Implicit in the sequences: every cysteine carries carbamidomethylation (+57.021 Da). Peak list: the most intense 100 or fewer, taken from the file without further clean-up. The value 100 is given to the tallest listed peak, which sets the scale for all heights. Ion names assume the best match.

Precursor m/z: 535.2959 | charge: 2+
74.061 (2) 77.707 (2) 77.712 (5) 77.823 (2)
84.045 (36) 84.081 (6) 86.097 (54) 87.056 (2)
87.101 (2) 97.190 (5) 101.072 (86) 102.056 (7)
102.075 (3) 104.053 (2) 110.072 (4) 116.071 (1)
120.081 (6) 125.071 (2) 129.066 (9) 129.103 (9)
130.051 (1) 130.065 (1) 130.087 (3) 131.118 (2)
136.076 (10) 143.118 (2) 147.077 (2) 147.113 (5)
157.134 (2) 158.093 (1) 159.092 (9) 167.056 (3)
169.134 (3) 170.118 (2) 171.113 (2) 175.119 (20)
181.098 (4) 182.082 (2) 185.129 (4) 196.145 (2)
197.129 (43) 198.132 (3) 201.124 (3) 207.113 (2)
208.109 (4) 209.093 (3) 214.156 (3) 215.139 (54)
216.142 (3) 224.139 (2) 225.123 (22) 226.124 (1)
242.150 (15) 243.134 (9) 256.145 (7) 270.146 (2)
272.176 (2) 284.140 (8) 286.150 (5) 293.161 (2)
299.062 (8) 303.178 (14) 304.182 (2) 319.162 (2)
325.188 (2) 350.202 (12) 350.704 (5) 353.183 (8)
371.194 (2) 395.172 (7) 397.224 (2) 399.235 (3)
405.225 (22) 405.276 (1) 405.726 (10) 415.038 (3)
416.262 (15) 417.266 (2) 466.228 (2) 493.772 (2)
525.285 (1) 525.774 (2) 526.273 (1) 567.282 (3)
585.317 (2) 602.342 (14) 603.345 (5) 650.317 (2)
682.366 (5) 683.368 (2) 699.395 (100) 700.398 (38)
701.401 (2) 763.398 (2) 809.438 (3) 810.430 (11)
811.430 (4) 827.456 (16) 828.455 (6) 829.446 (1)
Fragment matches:
* 175.119 = y1
* 303.178 = y2
* 416.262 = y3
* 602.342 = y4
* 699.395 = y5
* 350.202 = y5²⁺
* 827.456 = y6
* 243.134 = b2
* 371.194 = b3
* 158.093 = y1-NH3
* 286.150 = y2-NH3
* 399.235 = y3-NH3
* 585.317 = y4-NH3
* 293.161 = y4-NH3²⁺
* 682.366 = y5-NH3
* 810.430 = y6-NH3
* 225.123 = b2-H2O
* 353.183 = b3-H2O
* 102.056 = a1
* 215.139 = a2
* 214.156 = int IQ-CO
* 242.150 = int IQ
* 256.145 = int PW-CO
* 284.140 = int PW
* 397.224 = int PWL
* 525.285 = int IQPW
* 84.045 = Imm-E-H2O
* 86.097 = Imm-L/I
* 101.072 = Imm-Q
* 159.092 = Imm-W
* 87.101 = Imm-L/I iso1
* 102.075 = Imm-Q iso1
* 216.142 = a2 iso1
* 226.124 = b2-H2O iso1
* 304.182 = y2 iso1
* 350.704 = y5²⁺ iso1
* 417.266 = y3 iso1
* 603.345 = y4 iso1
* 683.368 = y5-NH3 iso1
* 700.398 = y5 iso1
* 701.401 = y5 iso2
* 811.430 = y6-NH3 iso1
* 828.455 = y6 iso1
Best hit: EIQPWLQR, probability 0.99
Modifications: none
Formula: C49H76N14O13
Calculated monoisotopic mass: 1068.5716 Da
Precursor error: +5.2 ppm
Share of listed intensity explained: 72%
Cleavages seen: 6 of 7
Measured neutral mass: 1068.577 Da
Order taken from the database: E1-I2

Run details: The digest was prepared with trypsin. MS/MS acquired on Q Exactive HF.